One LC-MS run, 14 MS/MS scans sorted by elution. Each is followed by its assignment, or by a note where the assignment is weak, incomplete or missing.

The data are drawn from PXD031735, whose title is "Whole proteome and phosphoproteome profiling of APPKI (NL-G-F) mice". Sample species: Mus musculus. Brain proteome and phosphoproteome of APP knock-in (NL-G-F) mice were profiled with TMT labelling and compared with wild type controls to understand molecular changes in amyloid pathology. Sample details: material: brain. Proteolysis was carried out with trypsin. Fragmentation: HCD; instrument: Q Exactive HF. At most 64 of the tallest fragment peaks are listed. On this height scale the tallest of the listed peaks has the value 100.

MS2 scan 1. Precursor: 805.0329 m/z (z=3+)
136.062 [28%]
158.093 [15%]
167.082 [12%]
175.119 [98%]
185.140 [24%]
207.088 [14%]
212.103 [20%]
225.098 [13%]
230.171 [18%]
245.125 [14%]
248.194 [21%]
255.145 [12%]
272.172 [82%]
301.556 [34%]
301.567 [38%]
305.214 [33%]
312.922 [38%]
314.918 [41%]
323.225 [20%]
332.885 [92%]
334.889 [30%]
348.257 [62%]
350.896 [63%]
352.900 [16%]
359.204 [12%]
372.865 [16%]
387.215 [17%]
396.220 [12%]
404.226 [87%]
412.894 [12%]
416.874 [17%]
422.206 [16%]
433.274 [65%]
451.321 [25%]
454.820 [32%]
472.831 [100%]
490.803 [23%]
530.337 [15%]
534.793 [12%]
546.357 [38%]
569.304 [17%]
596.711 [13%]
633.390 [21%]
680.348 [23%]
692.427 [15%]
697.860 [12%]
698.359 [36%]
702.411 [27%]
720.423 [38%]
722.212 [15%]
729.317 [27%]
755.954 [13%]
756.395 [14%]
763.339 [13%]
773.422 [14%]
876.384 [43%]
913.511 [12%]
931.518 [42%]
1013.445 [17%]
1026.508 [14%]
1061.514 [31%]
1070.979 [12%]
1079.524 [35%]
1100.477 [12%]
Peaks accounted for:
- 175.119: y1
- 272.172: y2
- 359.204: y3
- 698.359: y6
- 433.274: b1
- 546.357: b2
- 633.390: b3
- 720.423: b4
- 931.518: b6
- 534.793: b7^2+
- 158.093: y1-NH3
- 255.145: y2-NH3
- 680.348: y6-H2O
- 1079.524: y10-H3PO4
- 702.411: b4-H2O
- 913.511: b6-H2O
- 569.304: b8-H3PO4^2+
- 692.427: a4
- 305.214: tag ion
Best candidate: [+304.2071]-QLSSPNHS[+79.9663]PSQS[+79.9663]PNQSPR as its M+1 isotope [0.90] / [+304.2071]-QLSSPNHS[+79.9663]PS[+79.9663]QSPNQSPR as its M+1 isotope [0.05]
Same sequence; the site is what is uncertain.
Formula: C87[13C]7H153N29[15N]2O39P2; Cleavages seen: 10 of 17

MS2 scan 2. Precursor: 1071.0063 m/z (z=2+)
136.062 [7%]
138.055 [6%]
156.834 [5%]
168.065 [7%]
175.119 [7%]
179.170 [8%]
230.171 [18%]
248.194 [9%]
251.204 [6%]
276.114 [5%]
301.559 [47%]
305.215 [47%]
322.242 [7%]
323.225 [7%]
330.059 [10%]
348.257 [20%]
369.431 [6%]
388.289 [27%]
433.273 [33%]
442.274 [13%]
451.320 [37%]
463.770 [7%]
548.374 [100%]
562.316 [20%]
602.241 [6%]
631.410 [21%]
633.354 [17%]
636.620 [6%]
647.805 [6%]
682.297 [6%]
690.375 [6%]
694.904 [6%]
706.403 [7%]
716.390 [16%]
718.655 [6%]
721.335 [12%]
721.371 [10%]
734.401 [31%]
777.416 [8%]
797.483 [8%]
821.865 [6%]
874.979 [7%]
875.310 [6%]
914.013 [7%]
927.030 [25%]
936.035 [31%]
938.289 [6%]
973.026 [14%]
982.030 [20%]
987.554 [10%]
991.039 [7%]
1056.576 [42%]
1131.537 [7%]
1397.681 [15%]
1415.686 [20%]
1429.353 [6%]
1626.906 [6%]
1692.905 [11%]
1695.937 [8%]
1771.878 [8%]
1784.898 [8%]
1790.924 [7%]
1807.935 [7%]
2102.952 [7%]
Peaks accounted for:
- 451.320: y1
- 548.374: y2
- 433.273: b1
- 562.316: b2
- 633.354: b3
- 734.401: b4
- 987.554: b6
- 631.410: y3-H3PO4
- 716.390: b4-H2O
- 1056.576: b7-H3PO4
- 706.403: a4
- 305.215: tag ion
Best candidate: [+304.2071]-QEATPRS[+79.9663]PC[+57.0215]T[+79.9663]PK[+304.2071] as its M+1 isotope [0.90]
Formula: C72[13C]14H146N20[15N]4O32P2S; Cleavages seen: 7 of 11

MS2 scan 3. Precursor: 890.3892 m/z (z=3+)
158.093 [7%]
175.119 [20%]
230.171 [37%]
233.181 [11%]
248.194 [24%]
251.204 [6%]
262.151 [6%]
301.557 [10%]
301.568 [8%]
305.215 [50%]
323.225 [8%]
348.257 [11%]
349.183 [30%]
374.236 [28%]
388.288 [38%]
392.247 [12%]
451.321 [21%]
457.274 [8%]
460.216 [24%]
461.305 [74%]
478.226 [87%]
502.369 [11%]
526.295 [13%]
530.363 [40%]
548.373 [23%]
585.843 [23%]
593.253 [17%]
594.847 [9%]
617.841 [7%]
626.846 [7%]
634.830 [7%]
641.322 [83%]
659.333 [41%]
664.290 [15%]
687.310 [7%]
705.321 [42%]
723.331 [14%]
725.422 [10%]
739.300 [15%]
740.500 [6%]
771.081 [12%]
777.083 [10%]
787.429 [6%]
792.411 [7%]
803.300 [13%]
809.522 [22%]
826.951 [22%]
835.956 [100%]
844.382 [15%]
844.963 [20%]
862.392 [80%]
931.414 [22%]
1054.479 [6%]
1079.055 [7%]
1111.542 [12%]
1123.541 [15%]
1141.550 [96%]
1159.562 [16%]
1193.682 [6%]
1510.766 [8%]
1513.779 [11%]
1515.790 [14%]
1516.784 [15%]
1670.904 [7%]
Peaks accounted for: no ion series assigned
Best candidate: unassigned

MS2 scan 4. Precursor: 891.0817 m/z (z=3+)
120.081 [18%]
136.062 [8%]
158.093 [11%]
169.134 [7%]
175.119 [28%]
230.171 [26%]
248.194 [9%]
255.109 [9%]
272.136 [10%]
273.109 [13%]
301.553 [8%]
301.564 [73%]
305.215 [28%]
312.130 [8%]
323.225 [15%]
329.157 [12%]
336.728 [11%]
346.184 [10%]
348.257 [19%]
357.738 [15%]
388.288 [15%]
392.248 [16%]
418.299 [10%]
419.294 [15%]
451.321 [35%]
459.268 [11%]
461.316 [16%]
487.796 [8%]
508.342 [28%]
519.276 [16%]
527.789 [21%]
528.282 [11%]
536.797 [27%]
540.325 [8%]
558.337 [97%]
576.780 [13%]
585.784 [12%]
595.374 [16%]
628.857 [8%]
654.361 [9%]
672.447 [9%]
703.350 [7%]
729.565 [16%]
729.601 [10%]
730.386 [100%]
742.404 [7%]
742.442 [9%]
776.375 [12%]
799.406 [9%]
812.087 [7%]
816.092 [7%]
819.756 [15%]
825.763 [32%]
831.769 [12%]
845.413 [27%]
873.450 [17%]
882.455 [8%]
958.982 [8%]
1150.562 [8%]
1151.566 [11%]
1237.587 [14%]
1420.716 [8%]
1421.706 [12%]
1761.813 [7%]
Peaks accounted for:
- 175.119: y1
- 346.184: y3
- 459.268: y4
- 558.337: y5
- 730.386: y7
- 845.413: y8
- 1237.587: y12
- 1421.706: y14
- 461.316: b1
- 357.738: b3^2+
- 158.093: y1-NH3
- 272.136: y2-NH3
- 329.157: y3-NH3
- 392.248: b4-H3PO4^2+
- 576.780: b7-H3PO4^2+
- 120.081: imm. F
- 305.215: tag ion
Best candidate: [+304.2071]-RPRS[+79.9663]S[+79.9663]SDALSASFN[+0.9840]GDVLGNR [0.90]
Formula: C98[13C]7H174N32[15N]2O43P2; Cleavages seen: 10 of 20

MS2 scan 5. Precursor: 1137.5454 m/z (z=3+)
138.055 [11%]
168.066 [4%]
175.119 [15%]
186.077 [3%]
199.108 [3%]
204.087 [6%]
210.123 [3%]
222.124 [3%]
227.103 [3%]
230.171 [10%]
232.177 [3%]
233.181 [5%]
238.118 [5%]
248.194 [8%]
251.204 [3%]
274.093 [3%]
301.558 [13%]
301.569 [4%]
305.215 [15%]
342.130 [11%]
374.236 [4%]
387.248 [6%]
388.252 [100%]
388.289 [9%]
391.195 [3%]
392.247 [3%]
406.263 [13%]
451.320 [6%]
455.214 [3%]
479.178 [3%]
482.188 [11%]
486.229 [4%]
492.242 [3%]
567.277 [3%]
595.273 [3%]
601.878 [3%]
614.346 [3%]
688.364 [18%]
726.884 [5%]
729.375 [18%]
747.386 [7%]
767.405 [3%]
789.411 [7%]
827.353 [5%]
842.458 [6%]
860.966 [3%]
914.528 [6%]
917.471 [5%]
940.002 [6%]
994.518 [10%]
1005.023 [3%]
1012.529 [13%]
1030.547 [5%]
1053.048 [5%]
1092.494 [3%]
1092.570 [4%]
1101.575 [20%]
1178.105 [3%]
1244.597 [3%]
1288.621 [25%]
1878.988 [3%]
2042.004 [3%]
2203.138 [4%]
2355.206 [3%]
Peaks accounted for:
- 175.119: y1
- 391.195: y3
- 492.242: y4
- 688.364: y6
- 789.411: y7
- 1288.621: y11
- 860.966: y12^2+
- 1878.988: y14
- 940.002: y14^2+
- 1053.048: y16^2+
- 1101.575: y17^2+
- 486.229: b1
- 827.353: b4
- 1092.570: y17-H2O^2+
- 614.346: b3-H3PO4
- 729.375: b4-H3PO4
- 842.458: b5-H3PO4
- 342.130: internal-PED
- 455.214: internal-PEDI
- 914.528: internal-PPEGTK[+304.2071]
- 305.215: tag ion
Best candidate: [+304.2071]-T[+79.9663]PEDIS[+79.9663]TPPEGTK[+304.2071]PC[+57.0215]LQ[+0.9840]TPVTSER as its M+1 isotope [0.90]
Formula: C127[13C]14H233N31[15N]4O55P2S; Cleavages seen: 12 of 23

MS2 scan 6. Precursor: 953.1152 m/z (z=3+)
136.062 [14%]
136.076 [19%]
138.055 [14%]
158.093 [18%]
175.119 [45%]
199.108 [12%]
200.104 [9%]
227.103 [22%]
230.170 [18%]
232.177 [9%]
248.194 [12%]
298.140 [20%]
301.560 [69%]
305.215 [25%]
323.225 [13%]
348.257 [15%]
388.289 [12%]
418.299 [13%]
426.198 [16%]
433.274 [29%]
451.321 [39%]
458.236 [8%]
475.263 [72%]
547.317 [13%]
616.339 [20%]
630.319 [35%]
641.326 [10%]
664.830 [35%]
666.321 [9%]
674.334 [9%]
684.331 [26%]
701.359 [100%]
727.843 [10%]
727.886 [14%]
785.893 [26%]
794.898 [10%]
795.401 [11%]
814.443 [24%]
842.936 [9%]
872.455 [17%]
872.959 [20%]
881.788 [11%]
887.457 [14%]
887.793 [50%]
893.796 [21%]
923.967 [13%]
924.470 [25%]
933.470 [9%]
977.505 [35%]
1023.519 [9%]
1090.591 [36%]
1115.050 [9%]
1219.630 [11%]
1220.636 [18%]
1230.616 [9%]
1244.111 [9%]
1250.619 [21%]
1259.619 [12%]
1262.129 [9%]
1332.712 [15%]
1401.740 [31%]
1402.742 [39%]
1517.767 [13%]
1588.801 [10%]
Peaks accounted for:
- 175.119: y1
- 475.263: y4
- 701.359: y6
- 814.443: y7
- 977.505: y8
- 1090.591: y9
- 1219.630: y10
- 1332.712: y11
- 433.274: b1
- 547.317: b2
- 158.093: y1-NH3
- 458.236: y4-NH3
- 684.331: y6-NH3
- 1401.740: y12-H3PO4
- 872.455: y15-H3PO4^2+
- 616.339: b3-H3PO4
- 630.319: b9-H3PO4^2+
- 199.108: internal-PE-CO
- 200.104: internal-AQ
- 227.103: internal-PE
- 298.140: internal-PEA
- 426.198: internal-PEAQ
- 136.076: imm. Y
- 305.215: tag ion
- 872.959: y15-H3PO4^2+ 13C
- 1220.636: y10 13C
- 1402.742: y12-H3PO4 13C
Best candidate: [+304.2071]-QNS[+79.9663]ATERADS[+79.9663]IEIYIPEAQTR as its M+1 isotope [0.95] / [+304.2071]-QNSAT[+79.9663]ERADS[+79.9663]IEIYIPEAQTR as its M+1 isotope [0.05]
Same sequence; the site is what is uncertain.
Formula: C108[13C]7H189N31[15N]2O47P2; Cleavages seen: 10 of 20

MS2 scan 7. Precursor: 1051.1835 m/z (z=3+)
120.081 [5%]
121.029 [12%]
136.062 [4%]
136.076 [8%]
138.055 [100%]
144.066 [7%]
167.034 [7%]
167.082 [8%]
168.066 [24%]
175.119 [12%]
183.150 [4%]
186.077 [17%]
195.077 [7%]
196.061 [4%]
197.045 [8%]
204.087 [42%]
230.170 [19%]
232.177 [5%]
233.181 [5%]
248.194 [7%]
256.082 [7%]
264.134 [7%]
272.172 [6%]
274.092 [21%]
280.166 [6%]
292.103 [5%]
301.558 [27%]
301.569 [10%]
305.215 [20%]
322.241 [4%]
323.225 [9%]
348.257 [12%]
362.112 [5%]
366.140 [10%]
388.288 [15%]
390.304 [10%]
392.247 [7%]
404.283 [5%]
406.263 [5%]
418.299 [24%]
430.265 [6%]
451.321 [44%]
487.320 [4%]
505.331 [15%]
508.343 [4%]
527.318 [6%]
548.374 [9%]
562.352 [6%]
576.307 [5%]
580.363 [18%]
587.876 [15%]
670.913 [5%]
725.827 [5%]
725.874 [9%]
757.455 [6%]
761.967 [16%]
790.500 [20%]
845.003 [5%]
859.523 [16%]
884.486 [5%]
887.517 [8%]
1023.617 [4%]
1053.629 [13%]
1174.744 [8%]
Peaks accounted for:
- 451.321: y1
- 580.363: y2
- 790.500: y4
- 576.307: y7^2+
- 418.299: b1
- 505.331: b2
- 562.352: y2-H2O
- 859.523: y5-H3PO4
- 430.265: y5-H3PO4^2+
- 1053.629: y7-H3PO4
- 527.318: y7-H3PO4^2+
- 487.320: b2-H2O
- 1174.744: b6-H3PO4
- 587.876: b6-H3PO4^2+
- 390.304: a1
- 362.112: internal-PS[+79.9663]P
- 305.215: tag ion
Best candidate: [+304.2071]-LSPAK[+304.2071]S[+79.9663]PSLS[+79.9663]PS[+79.9663]PPS[+79.9663]PIEK[+304.2071] [0.65] / [+304.2071]-LSPAK[+304.2071]S[+79.9663]PS[+79.9663]LSPS[+79.9663]PPS[+79.9663]PIEK[+304.2071] [0.15] / [+304.2071]-LSPAK[+304.2071]S[+79.9663]PS[+79.9663]LS[+79.9663]PSPPS[+79.9663]PIEK[+304.2071] [0.10]
Same sequence; the site is what is uncertain.

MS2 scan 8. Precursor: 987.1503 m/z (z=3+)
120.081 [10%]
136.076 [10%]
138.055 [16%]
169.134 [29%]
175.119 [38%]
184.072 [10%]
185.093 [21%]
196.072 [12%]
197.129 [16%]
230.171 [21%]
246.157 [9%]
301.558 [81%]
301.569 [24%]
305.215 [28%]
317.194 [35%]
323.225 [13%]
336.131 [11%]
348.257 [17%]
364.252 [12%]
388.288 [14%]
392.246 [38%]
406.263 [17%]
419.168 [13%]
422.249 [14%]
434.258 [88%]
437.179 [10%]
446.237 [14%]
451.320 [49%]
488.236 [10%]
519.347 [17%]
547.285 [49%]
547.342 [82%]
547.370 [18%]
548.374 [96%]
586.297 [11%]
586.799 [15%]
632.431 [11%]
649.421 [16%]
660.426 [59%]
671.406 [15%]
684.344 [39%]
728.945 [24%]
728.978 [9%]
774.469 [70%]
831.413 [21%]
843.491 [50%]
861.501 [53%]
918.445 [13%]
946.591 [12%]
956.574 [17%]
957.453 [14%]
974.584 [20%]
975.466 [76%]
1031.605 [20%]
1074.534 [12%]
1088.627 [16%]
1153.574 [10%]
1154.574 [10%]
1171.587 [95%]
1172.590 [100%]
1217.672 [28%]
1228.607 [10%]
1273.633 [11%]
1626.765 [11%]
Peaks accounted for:
- 175.119: y1
- 246.157: y2
- 317.194: y3
- 446.237: y4
- 547.285: y5
- 684.344: y6
- 831.413: y7
- 918.445: y8
- 975.466: y9
- 488.236: y9^2+
- 1074.534: y10
- 1171.587: y11
- 586.297: y11^2+
- 434.258: b1
- 547.342: b2
- 660.426: b3
- 774.469: b4
- 861.501: b5
- 974.584: b6
- 1031.605: b7
- 1088.627: b8
- 1217.672: b9
- 957.453: y9-H2O
- 1153.574: y11-H2O
- 843.491: b5-H2O
- 956.574: b6-H2O
- 406.263: a1
- 519.347: a2
- 632.431: a3
- 946.591: a6
- 169.134: internal-PV-CO
- 197.129: internal-PV
- 120.081: imm. F
- 305.215: tag ion
- 586.799: y11^2+ 13C
- 1154.574: y11-H2O 13C
- 1172.590: y11 13C
Best candidate: [+304.2071]-ELLNSLGGESSGGTT[+79.9663]PVGSFHTEAAR as its M+1 isotope [0.55] / [+304.2071]-ELLNSLGGESS[+79.9663]GGTTPVGSFHTEAAR as its M+1 isotope [0.15] / [+304.2071]-ELLNSLGGESSGGT[+79.9663]TPVGSFHTEAAR as its M+1 isotope [0.10] / [+304.2071]-ELLNSLGGES[+79.9663]SGGTTPVGSFHTEAAR as its M+1 isotope [0.10]
Same sequence; the site is what is uncertain.

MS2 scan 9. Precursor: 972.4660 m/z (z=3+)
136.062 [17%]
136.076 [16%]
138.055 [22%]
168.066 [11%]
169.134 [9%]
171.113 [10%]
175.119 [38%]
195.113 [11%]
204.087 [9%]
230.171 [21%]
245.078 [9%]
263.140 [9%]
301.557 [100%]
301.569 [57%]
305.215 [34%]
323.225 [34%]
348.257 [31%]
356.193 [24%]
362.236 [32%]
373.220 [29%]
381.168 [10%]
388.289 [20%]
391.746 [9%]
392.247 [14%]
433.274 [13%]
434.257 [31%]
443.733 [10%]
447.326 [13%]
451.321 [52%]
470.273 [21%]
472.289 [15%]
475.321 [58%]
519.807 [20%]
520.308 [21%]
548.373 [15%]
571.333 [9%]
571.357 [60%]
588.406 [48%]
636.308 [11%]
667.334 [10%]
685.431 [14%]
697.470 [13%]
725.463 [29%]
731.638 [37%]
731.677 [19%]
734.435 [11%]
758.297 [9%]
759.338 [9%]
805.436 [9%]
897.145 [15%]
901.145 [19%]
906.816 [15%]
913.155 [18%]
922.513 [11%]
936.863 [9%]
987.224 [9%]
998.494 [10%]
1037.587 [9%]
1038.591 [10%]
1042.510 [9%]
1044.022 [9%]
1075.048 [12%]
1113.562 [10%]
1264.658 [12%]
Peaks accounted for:
- 175.119: y1
- 373.220: y3
- 472.289: y4
- 571.357: y5
- 470.273: y8^2+
- 519.807: y9^2+
- 362.236: b1
- 475.321: b2
- 588.406: b3
- 725.463: b4
- 391.746: b5^2+
- 356.193: y3-NH3
- 922.513: y8-NH3
- 1037.587: b7-H3PO4
- 447.326: a2
- 697.470: a4
- 381.168: internal-HGW
- 305.215: tag ion
- 392.247: b5^2+ 13C
- 520.308: y9^2+ 13C
- 1038.591: b7-H3PO4 13C
Best candidate: [+304.2071]-GLLHGWS[+79.9663]QSS[+79.9663]TEEVPRDVVPTR as its M+1 isotope [0.30] / [+304.2071]-GLLHGWS[+79.9663]QS[+79.9663]STEEVPRDVVPTR as its M+1 isotope [0.25] / [+304.2071]-GLLHGWS[+79.9663]QSST[+79.9663]EEVPRDVVPTR as its M+1 isotope [0.15] / [+304.2071]-GLLHGWSQS[+79.9663]S[+79.9663]TEEVPRDVVPTR as its M+1 isotope [0.15]
Same sequence; the site is what is uncertain.

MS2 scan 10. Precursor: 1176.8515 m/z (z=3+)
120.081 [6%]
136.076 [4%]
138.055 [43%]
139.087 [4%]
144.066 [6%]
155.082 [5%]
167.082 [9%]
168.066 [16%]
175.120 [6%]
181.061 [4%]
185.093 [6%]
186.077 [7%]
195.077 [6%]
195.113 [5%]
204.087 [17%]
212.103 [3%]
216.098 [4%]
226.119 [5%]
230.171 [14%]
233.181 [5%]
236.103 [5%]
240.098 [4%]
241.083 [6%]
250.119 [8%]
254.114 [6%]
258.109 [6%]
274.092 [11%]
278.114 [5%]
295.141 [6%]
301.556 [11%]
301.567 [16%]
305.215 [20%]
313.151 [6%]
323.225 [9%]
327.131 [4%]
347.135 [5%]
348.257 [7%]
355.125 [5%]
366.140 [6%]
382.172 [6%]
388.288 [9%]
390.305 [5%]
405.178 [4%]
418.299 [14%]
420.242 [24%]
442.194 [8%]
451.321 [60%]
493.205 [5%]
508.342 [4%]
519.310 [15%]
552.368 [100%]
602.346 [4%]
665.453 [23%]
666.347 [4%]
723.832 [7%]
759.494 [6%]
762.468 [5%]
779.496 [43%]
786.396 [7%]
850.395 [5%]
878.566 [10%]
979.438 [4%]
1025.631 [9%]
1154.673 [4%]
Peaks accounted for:
- 451.321: y1
- 552.368: y2
- 665.453: y3
- 779.496: y4
- 878.566: y5
- 1025.631: y6
- 1154.673: y7
- 420.242: b1
- 519.310: b2
- 666.347: b3
- 762.468: y4-NH3
- 602.346: b3-CH4SO
- 850.395: b5-H3PO4
- 979.438: b6-H3PO4
- 167.082: internal-PS-H2O
- 185.093: internal-PS
- 216.098: internal-TN
- 240.098: internal-QE-H2O
- 258.109: internal-QE
- 295.141: internal-PSQ-H2O
- 313.151: internal-PSQ
- 405.178: internal-QEF
- 442.194: internal-PSQE
- 120.081: imm. F
- 305.215: tag ion
Best candidate: [+304.2071]-DVM[+15.9949]S[+79.9663]DETNNEETES[+79.9663]PSQEFVNITK[+304.2071] as its M+1 isotope [0.60] / [+304.2071]-DVM[+15.9949]S[+79.9663]DETNNEETESPS[+79.9663]QEFVNITK[+304.2071] as its M+1 isotope [0.10] / [+304.2071]-DVM[+15.9949]S[+79.9663]DET[+79.9663]NNEETESPSQEFVNITK[+304.2071] as its M+1 isotope [0.10] / [+304.2071]-DVM[+15.9949]S[+79.9663]DETNNEET[+79.9663]ESPSQEFVNITK[+304.2071] as its M+1 isotope [0.10]
Same sequence; the site is what is uncertain.

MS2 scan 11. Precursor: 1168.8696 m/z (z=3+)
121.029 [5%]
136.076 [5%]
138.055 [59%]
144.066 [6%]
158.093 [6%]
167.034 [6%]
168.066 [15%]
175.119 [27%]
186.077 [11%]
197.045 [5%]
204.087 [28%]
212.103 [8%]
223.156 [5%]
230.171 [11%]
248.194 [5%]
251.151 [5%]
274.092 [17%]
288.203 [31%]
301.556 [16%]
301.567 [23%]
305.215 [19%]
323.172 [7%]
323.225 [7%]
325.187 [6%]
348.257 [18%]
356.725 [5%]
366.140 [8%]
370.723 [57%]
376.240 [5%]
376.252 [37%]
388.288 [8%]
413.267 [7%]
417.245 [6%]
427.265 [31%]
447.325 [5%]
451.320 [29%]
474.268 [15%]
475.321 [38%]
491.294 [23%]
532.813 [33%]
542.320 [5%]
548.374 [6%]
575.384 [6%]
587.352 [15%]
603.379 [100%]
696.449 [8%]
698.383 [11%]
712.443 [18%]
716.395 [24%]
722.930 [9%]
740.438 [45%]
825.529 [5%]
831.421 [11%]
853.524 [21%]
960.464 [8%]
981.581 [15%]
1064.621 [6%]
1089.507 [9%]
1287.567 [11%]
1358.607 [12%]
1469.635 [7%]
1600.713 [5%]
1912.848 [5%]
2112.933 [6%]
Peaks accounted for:
- 175.119: y1
- 288.203: y2
- 417.245: y3
- 474.268: y4
- 587.352: y5
- 716.395: y6
- 831.421: y7
- 960.464: y8
- 1089.507: y9
- 376.252: b1
- 475.321: b2
- 603.379: b3
- 740.438: b4
- 370.723: b4^2+
- 853.524: b5
- 427.265: b5^2+
- 981.581: b6
- 491.294: b6^2+
- 158.093: y1-NH3
- 698.383: y6-H2O
- 1287.567: y11-H3PO4
- 1358.607: y12-H3PO4
- 1600.713: y14-H3PO4
- 1064.621: b7-H3PO4
- 532.813: b7-H3PO4^2+
- 348.257: a1
- 447.325: a2
- 575.384: a3
- 712.443: a4
- 825.529: a5
- 223.156: internal-HL-CO
- 251.151: internal-HL
- 305.215: tag ion
Best candidate: [+304.2071]-AVQHLQT[+79.9663]ISNLSENQAS[+79.9663]EEEDELGELR as its M+1 isotope [0.85]
Formula: C133[13C]7H230N38[15N]2O60P2; Cleavages seen: 15 of 26

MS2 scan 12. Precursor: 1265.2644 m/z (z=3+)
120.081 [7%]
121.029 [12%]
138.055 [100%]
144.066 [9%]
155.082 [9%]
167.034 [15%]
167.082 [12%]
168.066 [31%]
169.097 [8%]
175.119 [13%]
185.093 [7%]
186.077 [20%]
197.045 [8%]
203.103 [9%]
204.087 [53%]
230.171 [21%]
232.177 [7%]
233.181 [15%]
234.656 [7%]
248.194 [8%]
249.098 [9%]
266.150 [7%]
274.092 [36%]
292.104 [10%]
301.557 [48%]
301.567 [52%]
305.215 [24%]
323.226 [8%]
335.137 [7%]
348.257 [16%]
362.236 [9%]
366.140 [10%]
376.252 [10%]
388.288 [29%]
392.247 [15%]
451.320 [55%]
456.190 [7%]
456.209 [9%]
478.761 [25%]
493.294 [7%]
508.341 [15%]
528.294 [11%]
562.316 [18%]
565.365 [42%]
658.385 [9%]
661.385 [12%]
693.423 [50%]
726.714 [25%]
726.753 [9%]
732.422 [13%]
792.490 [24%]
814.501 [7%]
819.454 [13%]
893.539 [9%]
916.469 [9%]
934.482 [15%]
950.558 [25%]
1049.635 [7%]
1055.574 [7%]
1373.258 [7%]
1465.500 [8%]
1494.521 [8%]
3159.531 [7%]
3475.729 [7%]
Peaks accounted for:
- 451.320: y1
- 508.341: y2
- 565.365: y3
- 693.423: y5
- 792.490: y6
- 893.539: y7
- 950.558: y8
- 1049.635: y9
- 392.247: b1
- 493.294: b2
- 562.316: b3-H3PO4
- 661.385: b4-H3PO4
- 934.482: b7-H3PO4
- 305.215: tag ion
Best candidate: [+304.2071]-STS[+79.9663]VSGEIY[+79.9663]TLEHNDGSQSDTAVGTVGAGGK[+304.2071] as its M+1 isotope [0.15] / [+304.2071]-STS[+79.9663]VSGEIYTLEHNDGS[+79.9663]QSDTAVGTVGAGGK[+304.2071] as its M+1 isotope [0.15] / [+304.2071]-STS[+79.9663]VSGEIYTLEHNDGSQS[+79.9663]DTAVGTVGAGGK[+304.2071] as its M+1 isotope [0.15] / [+304.2071]-STS[+79.9663]VSGEIYT[+79.9663]LEHNDGSQSDTAVGTVGAGGK[+304.2071] as its M+1 isotope [0.10]
Same sequence; the site is what is uncertain.

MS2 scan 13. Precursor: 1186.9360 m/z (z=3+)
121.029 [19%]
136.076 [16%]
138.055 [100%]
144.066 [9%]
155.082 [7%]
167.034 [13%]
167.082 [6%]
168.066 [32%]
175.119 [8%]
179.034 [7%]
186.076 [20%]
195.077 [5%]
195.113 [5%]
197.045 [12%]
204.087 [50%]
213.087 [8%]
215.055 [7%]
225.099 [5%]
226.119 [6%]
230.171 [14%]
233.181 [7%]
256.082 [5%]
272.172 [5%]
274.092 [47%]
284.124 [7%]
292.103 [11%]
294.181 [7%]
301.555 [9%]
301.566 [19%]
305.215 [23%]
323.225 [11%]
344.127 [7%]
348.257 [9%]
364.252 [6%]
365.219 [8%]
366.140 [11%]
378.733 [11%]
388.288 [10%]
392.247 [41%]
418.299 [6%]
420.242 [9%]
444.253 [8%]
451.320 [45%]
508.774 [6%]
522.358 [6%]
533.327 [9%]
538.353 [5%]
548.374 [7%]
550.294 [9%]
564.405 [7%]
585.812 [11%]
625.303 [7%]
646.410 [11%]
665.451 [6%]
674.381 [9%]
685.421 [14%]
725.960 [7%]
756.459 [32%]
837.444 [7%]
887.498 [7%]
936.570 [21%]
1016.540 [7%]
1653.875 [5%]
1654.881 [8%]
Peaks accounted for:
- 451.320: y1
- 564.405: y2
- 665.451: y3
- 936.570: y6
- 392.247: b1
- 685.421: b4
- 756.459: b5
- 887.498: b6
- 1016.540: b7
- 1653.875: y13-H2O
- 364.252: a1
- 284.124: internal-PDA
- 294.181: internal-PPV
- 365.219: internal-PPVA
- 625.303: internal-PPVAME
- 305.215: tag ion
- 1654.881: y13-H2O 13C
Best candidate: [+304.2071]-SPPVAMET[+79.9663]ASTGMAAVPDALDHSPSSTLK[+304.2071] as its M+2 isotope [0.55] / [+304.2071]-SPPVAMETASTGMAAVPDALDHS[+79.9663]PSSTLK[+304.2071] as its M+2 isotope [0.30]
Same sequence; the site is what is uncertain.

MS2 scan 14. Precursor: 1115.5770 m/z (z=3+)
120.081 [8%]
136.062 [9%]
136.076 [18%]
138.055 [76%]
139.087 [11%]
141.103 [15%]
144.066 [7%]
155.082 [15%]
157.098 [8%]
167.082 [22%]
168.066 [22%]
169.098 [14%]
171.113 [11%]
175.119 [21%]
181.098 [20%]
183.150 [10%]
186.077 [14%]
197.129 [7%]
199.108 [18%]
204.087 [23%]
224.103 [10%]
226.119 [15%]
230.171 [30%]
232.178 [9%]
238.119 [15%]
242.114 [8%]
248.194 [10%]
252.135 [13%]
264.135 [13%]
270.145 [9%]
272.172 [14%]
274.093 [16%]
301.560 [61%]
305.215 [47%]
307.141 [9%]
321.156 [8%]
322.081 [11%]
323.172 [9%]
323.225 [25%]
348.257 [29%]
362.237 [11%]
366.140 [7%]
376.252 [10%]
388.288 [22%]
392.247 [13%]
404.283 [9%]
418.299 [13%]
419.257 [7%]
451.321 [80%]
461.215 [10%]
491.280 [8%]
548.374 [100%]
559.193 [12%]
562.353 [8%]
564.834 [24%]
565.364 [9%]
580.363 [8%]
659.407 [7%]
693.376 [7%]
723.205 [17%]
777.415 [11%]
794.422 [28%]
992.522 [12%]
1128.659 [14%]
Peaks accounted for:
- 451.321: y1
- 548.374: y2
- 1128.659: y8
- 564.834: y8^2+
- 376.252: b1
- 491.280: b2
- 693.376: b4
- 794.422: b5
- 992.522: b7
- 659.407: y3-H2O
- 348.257: a1
- 224.103: internal-PGS-H2O
- 226.119: internal-APG
- 242.114: internal-PGS
- 252.135: internal-PPG
- 270.145: internal-PTA
- 322.081: internal-PGS[+79.9663]
- 305.215: tag ion
Best candidate: [+304.2071]-ADTTTPTPTAILAPGS[+79.9663]PAS[+79.9663]PPGSLEPK[+304.2071] as its M+2 isotope [0.30] / [+304.2071]-ADTTTPTPT[+79.9663]AILAPGS[+79.9663]PASPPGSLEPK[+304.2071] as its M+2 isotope [0.25] / [+304.2071]-ADTTTPTPT[+79.9663]AILAPGSPAS[+79.9663]PPGSLEPK[+304.2071] as its M+2 isotope [0.15]
Same sequence; the site is what is uncertain.